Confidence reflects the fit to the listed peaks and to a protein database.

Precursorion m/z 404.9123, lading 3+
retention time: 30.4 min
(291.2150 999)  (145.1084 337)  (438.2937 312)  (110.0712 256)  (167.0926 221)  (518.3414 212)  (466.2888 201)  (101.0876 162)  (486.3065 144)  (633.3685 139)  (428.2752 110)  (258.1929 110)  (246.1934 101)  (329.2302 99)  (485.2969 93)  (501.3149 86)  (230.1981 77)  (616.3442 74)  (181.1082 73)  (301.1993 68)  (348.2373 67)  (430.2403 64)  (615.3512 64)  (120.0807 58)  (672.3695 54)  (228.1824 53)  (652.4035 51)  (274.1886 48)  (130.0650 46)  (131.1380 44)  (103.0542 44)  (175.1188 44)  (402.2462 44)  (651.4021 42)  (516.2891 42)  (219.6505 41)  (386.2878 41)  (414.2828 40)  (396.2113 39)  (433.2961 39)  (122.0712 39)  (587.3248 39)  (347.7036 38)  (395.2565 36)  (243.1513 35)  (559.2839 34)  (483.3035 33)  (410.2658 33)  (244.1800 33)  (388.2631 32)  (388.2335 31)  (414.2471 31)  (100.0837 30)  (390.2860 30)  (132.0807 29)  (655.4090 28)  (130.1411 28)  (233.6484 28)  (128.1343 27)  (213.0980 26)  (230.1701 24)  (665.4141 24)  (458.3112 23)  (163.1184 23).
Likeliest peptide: (itraq4)-VLEELH(cam)K(itraq4) (0.70) or (itraq4)-VLEE(cam)LHK(itraq4) (0.15) or other (0.15)
The doubt is over which residue is modified.
Taxon: Homo sapiens | Observed mass: 1211.715 Da
Assignments, assuming the first: immonium H 110.07 | cleaved tag 145.11 | y2++ 243.15 | b1+ 244.18 | y1-NH3+ 274.19 | y1+ 291.22 | a3+ 458.31 | y2+ 485.30 | b3+ 486.31 | b4+ 615.35

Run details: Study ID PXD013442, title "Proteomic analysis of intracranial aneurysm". The sample was obtained from Homo sapiens. The sample: material: brain vessel tissue; groups in itraq mix: control and three intracranial aneurysm subgroups (pooled). The protease used was trypsin. MS instrument: LTQ Orbitrap | fragmentation: HCD.